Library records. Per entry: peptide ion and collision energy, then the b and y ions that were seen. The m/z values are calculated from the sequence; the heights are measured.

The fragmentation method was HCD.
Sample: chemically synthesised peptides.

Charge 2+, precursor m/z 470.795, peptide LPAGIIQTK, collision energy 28
147.113, 10 y1
211.144, 60 b2
248.160, 20 y2
282.181, 20 b3
339.203, 30 b4
376.219, 30 y3
414.253, 999 y8++
452.287, 20 b5
489.303, 60 y4
602.387, 20 y5
659.409, 150 y6
730.446, 250 y7
827.499, 100 y8

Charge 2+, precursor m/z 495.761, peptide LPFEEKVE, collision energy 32
148.060, 130 y1
211.144, 100 b2
247.129, 60 y2
358.213, 30 b3
375.224, 100 y3
390.692, 20 y6++
422.234, 20 b7++
439.219, 999 y7++
487.255, 40 b4
504.266, 110 y4
616.298, 60 b5
633.309, 420 y5
780.377, 370 y6
843.461, 10 b7
877.430, 130 y7

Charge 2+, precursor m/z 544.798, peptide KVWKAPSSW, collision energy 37
205.097, 673 y1
228.171, 115 b2
292.129, 576 y2
379.161, 77 y3
414.250, 192 b3
476.214, 999 y4
542.345, 115 b4
547.251, 538 y5
613.382, 173 b5
675.346, 250 y6
797.467, 38 b7
861.425, 403 y7
884.499, 77 b8
960.494, 96 y8

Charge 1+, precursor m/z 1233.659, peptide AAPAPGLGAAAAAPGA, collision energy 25
315.166, 70 y4
386.203, 30 y5
578.330, 40 b7
635.351, 130 b8
656.336, 30 y9
706.388, 230 b9
777.425, 390 b10
848.462, 400 b11
919.500, 999 b12
923.495, 370 y12
1091.584, 310 y14
1144.611, 110 b15

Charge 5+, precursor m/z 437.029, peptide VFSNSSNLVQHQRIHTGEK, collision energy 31
147.113, 619 y1
247.144, 549 b2
276.155, 60 y2
333.177, 300 y3
334.176, 130 b3
369.200, 160 y9+++
411.886, 40 y10+++
420.738, 50 y7++
434.225, 519 y4
444.909, 320 y11+++
448.219, 120 b4
482.604, 250 y12+++
484.767, 300 y8++
520.618, 50 y13+++
535.251, 230 b5
553.297, 999 y9++
571.283, 160 y5
617.326, 819 y10++
666.860, 979 y11++
684.367, 50 y6
723.402, 190 y12++
780.424, 50 y13++
840.469, 60 y7
968.527, 100 y8
1105.586, 110 y9

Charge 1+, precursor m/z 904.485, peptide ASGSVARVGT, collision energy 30
276.155, 120 y3
303.130, 150 b4
402.198, 230 b5
473.235, 130 b6
629.337, 999 b7
728.405, 210 b8
785.426, 220 b9

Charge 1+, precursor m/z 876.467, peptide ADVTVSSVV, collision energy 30
286.140, 999 b3
387.187, 310 b4
486.256, 420 b5
573.288, 110 b6
660.320, 120 b7
759.388, 60 b8